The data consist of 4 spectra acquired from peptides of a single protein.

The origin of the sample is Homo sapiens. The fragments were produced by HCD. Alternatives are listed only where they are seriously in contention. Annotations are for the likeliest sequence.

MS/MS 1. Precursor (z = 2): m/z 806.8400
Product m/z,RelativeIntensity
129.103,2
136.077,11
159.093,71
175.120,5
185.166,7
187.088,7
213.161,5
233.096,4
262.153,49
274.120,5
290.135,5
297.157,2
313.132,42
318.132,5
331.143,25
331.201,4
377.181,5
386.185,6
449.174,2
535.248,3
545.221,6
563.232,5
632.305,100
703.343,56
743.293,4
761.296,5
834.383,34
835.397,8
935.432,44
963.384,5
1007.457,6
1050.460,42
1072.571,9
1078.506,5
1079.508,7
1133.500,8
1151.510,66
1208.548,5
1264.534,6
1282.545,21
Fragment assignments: imm W = 159.093, y1 = 175.120, internal-MT = 233.096, y2 = 262.153, internal-SW = 274.120, internal-WM-CO = 290.135, b3-H2O = 313.132, internal-WM = 318.132, b3 = 331.143, y3 = 377.181, internal-MTDT = 449.174, y5 = 535.248, b5-H2O = 545.221, b5 = 563.232, y6 = 632.305, y7 = 703.343, b7-H2O = 761.296, y8 = 834.383, y9 = 935.432, b9-H2O = 963.384, y10 = 1050.460, y11-H2O = 1133.500, y11 = 1151.510, y12-H2O = 1264.534, y12 = 1282.545
Peptide: GSWMTDTMAPSADSR (strong)

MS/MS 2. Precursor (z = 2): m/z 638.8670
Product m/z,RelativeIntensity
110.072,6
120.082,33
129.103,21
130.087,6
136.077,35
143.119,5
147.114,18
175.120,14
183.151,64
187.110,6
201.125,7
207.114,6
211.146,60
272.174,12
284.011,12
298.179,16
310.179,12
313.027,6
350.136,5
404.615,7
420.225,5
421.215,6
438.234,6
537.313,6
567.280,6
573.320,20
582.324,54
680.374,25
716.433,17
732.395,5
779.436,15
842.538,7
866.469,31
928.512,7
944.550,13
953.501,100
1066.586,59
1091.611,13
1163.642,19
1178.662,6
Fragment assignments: y1-H2O = 129.103, y1-NH3 = 130.087, imm Y = 136.077, y1 = 147.114, a2 = 183.151, internal-SV = 187.110, internal-LS = 201.125, b2 = 211.146, internal-PLS = 298.179, y2 = 310.179, y3-H2O = 420.225, y3-NH3 = 421.215, y3 = 438.234, y4 = 567.280, y10-H2O++ = 573.320, y10++ = 582.324, y6 = 779.436, y7 = 866.469, y8 = 953.501, y9 = 1066.586, y10 = 1163.642
Peptide: LPLSSVLEQYK (very strong)

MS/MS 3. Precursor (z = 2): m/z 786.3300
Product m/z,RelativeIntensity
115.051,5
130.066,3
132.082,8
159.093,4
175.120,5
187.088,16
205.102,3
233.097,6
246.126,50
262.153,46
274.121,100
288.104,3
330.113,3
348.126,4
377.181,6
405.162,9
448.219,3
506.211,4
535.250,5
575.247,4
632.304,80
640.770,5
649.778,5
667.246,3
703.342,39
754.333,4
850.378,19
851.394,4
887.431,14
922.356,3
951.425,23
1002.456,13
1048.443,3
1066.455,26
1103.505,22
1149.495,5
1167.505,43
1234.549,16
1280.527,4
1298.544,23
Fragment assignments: imm W = 159.093, y1 = 175.120, internal-MT-CO = 205.102, internal-MT = 233.097, a2 = 246.126, y2 = 262.153, b2 = 274.121, internal-MTD-H2O = 330.113, internal-MTD = 348.126, y3 = 377.181, b3 = 405.162, y4 = 448.219, b4 = 506.211, y5 = 535.250, y11-H2O++ = 575.247, y6 = 632.304, y12-H2O++ = 640.770, y12++ = 649.778, y7 = 703.342, precursor-CH4SO++ = 754.333, y8 = 850.378, y9-CH4SO = 887.431, b8-H2O = 922.356, y9 = 951.425, y10-CH4SO = 1002.456, y10-H2O = 1048.443, y10 = 1066.455, y11-CH4SO = 1103.505, y11-H2O = 1149.495, y11 = 1167.505, y12-CH4SO = 1234.549, y12-H2O = 1280.527, y12 = 1298.544
Peptide: SWMTDTM(+15.99)APSADSR (very strong)

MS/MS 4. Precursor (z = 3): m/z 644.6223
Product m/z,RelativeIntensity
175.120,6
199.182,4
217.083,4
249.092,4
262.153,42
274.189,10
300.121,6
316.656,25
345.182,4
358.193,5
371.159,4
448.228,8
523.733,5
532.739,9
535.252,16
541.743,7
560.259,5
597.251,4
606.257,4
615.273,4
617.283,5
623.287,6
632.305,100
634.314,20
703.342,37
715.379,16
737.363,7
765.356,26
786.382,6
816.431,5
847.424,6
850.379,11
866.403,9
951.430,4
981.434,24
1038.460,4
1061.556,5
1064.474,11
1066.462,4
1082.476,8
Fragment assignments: y1 = 175.120, internal-TD = 217.083, internal-TM(+15.99) = 249.092, y2 = 262.153, y6++ = 316.656, internal-PSAD = 371.159, b9-H2O++ = 532.739, y5 = 535.252, b9++ = 541.743, b10-H2O++ = 606.257, y6-NH3 = 615.273, b5-NH3 = 617.283, precursor-CH4SO+++ = 623.287, y6 = 632.305, b5 = 634.314, y7 = 703.342, a6 = 737.363, b6 = 765.356, y8-CH4SO = 786.382, y8 = 850.379, b7 = 866.403, y9 = 951.430, b8 = 981.434, b9-H2O = 1064.474, y10 = 1066.462, b9 = 1082.476
Peptide: RFGSWMTDTM(+15.99)APSADSR (very strong)

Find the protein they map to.
Noelin-2 (OLFM2, O95897).

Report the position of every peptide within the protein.
LPLSSVLEQYK (130-140), RFGSWMTDTMAPSADSR (213-229), GSWMTDTMAPSADSR (215-229), SWMTDTMAPSADSR (216-229).

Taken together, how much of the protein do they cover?
Of 454 residues, they cover 28 (6%).